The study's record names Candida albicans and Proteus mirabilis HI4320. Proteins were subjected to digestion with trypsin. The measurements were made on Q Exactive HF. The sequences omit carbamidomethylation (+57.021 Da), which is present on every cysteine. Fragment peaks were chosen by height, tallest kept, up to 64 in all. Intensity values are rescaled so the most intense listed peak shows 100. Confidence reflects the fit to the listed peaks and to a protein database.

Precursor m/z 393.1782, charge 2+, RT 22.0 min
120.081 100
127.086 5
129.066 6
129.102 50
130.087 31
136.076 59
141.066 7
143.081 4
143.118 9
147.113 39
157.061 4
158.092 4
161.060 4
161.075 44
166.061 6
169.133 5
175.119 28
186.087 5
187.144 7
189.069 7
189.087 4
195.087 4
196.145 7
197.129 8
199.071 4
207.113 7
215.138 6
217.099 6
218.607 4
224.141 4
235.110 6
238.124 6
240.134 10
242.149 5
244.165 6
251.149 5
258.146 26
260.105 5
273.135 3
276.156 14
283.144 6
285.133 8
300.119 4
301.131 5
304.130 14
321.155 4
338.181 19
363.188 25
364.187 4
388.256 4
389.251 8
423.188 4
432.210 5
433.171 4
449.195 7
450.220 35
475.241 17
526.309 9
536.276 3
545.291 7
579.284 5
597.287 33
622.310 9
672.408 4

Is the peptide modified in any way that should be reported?
The answer is no.

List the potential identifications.
GMFSSEK, 99%

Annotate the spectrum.
120.081: immonium F, 129.102: y1-H2O, 130.087: y1-NH3, 147.113: y1, 161.075: a2, 189.069: b2, 217.099: y4-NH3(2+), 258.146: y2-H2O, 276.156: y2, 363.188: y3, 432.210: y4-H2O, 450.220: y4, 597.287: y5